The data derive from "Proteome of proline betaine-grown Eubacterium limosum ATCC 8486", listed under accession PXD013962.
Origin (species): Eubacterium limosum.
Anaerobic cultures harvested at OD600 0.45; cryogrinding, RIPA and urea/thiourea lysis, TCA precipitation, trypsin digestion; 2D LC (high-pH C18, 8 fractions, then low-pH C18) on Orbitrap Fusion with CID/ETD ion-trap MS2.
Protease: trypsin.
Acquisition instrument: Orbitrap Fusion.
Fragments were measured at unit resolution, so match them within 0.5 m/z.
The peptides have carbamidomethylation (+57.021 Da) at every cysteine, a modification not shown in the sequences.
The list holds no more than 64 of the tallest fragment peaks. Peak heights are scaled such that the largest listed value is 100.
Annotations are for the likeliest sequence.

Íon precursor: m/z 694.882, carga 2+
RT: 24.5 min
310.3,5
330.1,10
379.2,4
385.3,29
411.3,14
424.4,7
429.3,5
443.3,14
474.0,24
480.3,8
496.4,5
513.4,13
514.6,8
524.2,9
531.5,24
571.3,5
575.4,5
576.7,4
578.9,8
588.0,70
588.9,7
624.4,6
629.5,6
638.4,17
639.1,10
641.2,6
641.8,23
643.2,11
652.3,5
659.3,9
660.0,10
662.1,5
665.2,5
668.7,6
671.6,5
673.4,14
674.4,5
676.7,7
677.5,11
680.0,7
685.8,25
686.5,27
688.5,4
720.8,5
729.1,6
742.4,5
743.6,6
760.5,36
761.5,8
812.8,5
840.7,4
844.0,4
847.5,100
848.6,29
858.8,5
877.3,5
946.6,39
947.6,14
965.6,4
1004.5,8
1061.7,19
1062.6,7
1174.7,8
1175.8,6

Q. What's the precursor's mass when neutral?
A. 1387.749 Da. Working: subtract the proton mass 1.00728 from the m/z, then multiply by 2.

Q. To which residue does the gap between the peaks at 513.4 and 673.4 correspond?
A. That is a gap of 160.0, so it matches cysteine (C) with carbamidomethylation (residue mass 160.0).

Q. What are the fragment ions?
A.
- 385.3: y3
- 513.4: y4
- 673.4: y5
- 760.5: y6
- 847.5: y7
- 424.4: y7 2+
- 946.6: y8
- 474.0: y8 2+
- 1061.7: y9
- 531.5: y9 2+
- 1174.7: y10
- 588.0: y10 2+
- 638.4: y11 2+
- 443.3: b4
- 1004.5: b9
- 496.4: y4-NH3
- 742.4: y6-H2O
- 310.3: b3-H2O
- 524.2: b5-H2O
- 688.5: a7
- 685.8: parent-H2O 2+
- 674.4: y5 isotope
- 761.5: y6 isotope
- 848.6: y7 isotope
- 947.6: y8 isotope
- 1062.6: y9 isotope
- 1175.8: y10 isotope

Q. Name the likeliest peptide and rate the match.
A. LTLDVSSCKPLR (prob. 0.99)